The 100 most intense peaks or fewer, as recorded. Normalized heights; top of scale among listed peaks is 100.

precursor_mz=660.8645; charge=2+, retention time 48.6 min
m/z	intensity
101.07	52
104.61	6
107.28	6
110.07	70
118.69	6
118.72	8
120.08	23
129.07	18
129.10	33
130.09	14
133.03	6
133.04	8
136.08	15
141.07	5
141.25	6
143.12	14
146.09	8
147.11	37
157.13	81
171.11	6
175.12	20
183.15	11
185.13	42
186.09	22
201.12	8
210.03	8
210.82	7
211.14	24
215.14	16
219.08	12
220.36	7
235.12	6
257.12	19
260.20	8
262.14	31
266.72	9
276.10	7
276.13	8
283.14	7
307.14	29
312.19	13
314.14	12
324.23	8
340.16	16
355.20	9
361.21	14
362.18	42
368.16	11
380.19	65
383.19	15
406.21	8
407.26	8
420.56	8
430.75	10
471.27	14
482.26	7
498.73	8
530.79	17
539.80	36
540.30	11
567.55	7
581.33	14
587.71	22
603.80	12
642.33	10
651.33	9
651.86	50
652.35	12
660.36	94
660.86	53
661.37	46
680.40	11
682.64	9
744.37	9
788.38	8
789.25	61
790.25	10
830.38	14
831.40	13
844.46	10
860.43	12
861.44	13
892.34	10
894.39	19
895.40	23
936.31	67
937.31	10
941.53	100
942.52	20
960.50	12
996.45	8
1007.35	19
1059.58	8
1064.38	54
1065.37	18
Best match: EIHPGEVVVVDK
Estimated probability: 0.99
Runners-up: -
Molecular formula: C59H97N15O19
Backbone bonds with an ion: 7 of 11
Fragment ions: 110.07 imm H; 129.10 y1-H2O; 130.09 y1-NH3; 147.11 y1; 215.14 a2; 262.14 y2; 361.21 y3; 362.18 b3-H2O; 380.19 b3; 383.19 internal-PGEV; 471.27 y9²⁺; 482.26 internal-PGEVV; 530.79 y10-H2O²⁺; 539.80 y10²⁺; 540.30 y10²⁺ iso1; 581.33 internal-PGEVVV; 651.86 precursor-H2O²⁺; 652.35 precursor-NH3²⁺; 660.86 precursor²⁺; 661.37 precursor²⁺ iso1; 744.37 b7-H2O; 844.46 y8; 861.44 b8; 941.53 y9; 960.50 b9; 1059.58 b10

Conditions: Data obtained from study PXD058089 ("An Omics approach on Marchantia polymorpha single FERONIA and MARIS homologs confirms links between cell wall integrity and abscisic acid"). In terms of species, the sample is from Marchantia polymorpha. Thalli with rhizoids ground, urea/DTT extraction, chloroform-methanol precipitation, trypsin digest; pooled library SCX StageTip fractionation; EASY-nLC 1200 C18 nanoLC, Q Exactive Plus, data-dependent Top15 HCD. Sample details: run type: fraction series; material: thallus with rhizoids; pooled conditions: Tak-1, Tak-2, Mpfer-1, Mpmri-1; extract: strong cation exchange fractionation; fraction: SCX fraction 6. Proteolysis: trypsin. Spectra were recorded on Q Exactive Plus using HCD fragmentation.